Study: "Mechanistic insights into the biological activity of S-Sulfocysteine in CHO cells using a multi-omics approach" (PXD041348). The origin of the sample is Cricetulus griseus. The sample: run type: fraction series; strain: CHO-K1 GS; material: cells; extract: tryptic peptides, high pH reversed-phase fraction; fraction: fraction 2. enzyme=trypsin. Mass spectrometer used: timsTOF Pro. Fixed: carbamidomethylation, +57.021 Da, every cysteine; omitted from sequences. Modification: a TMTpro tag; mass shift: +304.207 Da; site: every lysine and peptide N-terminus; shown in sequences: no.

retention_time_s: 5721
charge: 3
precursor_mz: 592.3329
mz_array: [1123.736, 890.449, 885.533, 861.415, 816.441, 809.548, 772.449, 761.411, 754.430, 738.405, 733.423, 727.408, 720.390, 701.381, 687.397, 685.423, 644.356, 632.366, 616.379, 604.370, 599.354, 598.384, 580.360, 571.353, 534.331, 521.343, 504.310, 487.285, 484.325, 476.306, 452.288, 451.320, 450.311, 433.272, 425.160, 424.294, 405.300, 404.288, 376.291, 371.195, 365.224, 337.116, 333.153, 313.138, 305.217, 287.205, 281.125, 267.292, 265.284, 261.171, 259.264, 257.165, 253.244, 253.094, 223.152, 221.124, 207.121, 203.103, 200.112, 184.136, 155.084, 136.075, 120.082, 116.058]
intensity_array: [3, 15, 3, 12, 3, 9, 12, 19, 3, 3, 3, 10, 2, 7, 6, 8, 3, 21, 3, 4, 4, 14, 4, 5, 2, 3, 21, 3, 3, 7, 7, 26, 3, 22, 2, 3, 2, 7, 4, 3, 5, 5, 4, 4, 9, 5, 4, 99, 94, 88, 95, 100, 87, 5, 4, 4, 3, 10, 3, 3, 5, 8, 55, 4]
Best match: QAQEELSSFK (confident)
Formula: C66[13C]14H129N15[15N]4O25; Calculated monoisotopic mass: 1773.9758 Da; Explained intensity: 23%; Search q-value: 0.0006; Residues whose order the peaks leave open: none
Peak annotations:
120.082  imm F
451.320  y1
433.272  b1
504.310  b2
632.366  b3
761.411  b4
890.449  b5
598.384  y2
772.449  y4
685.423  y3
476.306  a2
604.370  a3
487.285  b2-17
885.533  y5
754.430  y4-18